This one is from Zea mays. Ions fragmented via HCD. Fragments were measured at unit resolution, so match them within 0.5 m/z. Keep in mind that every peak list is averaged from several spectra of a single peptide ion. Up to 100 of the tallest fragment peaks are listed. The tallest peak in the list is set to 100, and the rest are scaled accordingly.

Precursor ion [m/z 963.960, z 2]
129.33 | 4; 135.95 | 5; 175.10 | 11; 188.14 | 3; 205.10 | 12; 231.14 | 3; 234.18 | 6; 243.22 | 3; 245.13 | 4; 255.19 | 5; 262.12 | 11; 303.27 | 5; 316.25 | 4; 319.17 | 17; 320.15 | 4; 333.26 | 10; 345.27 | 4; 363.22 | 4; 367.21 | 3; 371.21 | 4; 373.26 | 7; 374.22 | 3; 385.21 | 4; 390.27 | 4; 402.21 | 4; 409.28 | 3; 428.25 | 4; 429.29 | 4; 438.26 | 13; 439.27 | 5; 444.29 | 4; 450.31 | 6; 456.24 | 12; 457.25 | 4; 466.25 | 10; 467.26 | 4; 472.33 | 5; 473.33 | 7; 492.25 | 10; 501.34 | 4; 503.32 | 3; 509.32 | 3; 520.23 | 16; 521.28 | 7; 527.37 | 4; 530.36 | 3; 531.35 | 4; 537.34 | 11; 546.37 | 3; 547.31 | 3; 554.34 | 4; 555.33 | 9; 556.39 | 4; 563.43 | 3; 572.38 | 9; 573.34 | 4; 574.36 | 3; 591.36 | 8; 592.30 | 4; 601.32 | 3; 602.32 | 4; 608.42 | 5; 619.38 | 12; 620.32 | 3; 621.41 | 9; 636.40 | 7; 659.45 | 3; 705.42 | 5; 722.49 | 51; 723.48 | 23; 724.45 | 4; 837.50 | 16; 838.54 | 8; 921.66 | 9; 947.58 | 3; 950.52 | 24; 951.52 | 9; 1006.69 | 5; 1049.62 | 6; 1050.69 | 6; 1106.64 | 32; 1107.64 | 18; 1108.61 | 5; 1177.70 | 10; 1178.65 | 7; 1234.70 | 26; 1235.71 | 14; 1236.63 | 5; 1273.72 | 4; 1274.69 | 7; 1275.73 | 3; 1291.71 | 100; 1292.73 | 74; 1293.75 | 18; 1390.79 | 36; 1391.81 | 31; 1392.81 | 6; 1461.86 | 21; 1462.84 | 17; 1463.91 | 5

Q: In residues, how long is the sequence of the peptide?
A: It contains 19 residues.

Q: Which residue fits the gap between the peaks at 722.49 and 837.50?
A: The difference is 115.01, which corresponds to aspartate (D), residue mass 115.03.

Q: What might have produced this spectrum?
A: GM[+15.9949]NFAVGGAGVLDTGNFQR 99%

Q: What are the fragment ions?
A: y13 (1291.71) | y13 isotope (1292.73) | y6 (722.49) | y14 (1390.79) | y10 (1106.64) | y14 isotope (1391.81) | y12 (1234.70) | y8 (950.52) | y6 isotope (723.48) | y15 (1461.86) | y10 isotope (1107.64) | y15 isotope (1462.84) | b3 (319.17) | b5-NH3 (520.23) | y7 (837.50) | y12 isotope (1235.71) | a4 (438.26) | b2 (205.10) | b6-NH3 (619.38) | b5 (537.34) | y1 (175.10) | b4 (466.25) | y11 (1177.70) | y8 isotope (951.52) | y5 (621.41) | y7 isotope (838.54) | y11 isotope (1178.65) | y13-NH3 (1274.69) | b6 (636.40) | b5-NH3 isotope (521.28) | y9 (1049.62) | y3 (450.31) | a6 (608.42) | y2 (303.27) | y6-NH3 (705.42) | y13-H2O (1273.72) | b4 isotope (467.26) | b6-NH3 isotope (620.32) | y13-NH3 isotope (1275.73) | a5 (509.32) | y4-NH3 (547.31) | y4-H2O (546.37)

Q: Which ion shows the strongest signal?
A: Assignment for m/z 1291.71: y13, i.e. the last 13 residues (GGAGVLDTGNFQR), charge 1+.